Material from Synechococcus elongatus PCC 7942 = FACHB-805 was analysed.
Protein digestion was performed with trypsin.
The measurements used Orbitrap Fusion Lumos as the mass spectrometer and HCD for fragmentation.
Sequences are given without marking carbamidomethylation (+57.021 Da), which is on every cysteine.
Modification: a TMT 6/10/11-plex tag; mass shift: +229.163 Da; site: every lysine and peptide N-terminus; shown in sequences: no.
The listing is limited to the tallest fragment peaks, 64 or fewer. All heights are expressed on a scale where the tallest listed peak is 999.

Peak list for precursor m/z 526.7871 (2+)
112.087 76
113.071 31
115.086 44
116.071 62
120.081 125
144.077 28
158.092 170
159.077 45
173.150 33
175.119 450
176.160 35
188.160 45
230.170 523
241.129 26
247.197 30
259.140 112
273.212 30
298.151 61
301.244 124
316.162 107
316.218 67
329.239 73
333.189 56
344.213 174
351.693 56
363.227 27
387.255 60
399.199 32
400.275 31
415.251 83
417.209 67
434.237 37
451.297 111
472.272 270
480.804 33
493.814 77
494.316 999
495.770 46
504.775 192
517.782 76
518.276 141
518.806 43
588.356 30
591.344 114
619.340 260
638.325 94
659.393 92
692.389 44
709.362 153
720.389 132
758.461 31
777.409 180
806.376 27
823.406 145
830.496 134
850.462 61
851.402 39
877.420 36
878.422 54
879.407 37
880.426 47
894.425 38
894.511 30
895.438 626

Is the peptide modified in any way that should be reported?
No reportable modification.

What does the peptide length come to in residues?
Peptide length = 8 residues.

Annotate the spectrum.
230.170 cleaved tag | 175.119 y1 | 472.272 b3 | 619.340 b4 | 777.409 b6 | 344.213 b1 | 158.092 y1-NH3 | 709.362 y7 | 518.276 precursor-NH3++ | 720.389 b5 | 120.081 immonium F | 591.344 a4 | 259.140 y2-NH3 | 316.162 y3-NH3 | 638.325 y6 | 415.251 b2 | 517.782 precursor-H2O++ | 112.087 immonium R-NH3 | 316.218 a1 | 417.209 y4-NH3 | 387.255 a2 | 333.189 y3 | 692.389 a5 | 434.237 y4

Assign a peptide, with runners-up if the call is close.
{"NAGFTGTR": 0.99}

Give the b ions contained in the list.
b1, b2, b3, b4, b5 and b6.

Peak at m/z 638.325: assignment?
The ion y6 gives the peak at m/z 638.325; it corresponds to the last 6 residues (GFTGTR), charge 1+.

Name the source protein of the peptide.
LL-diaminopimelate aminotransferase (dapL, Q31PY6), residues 250 to 257.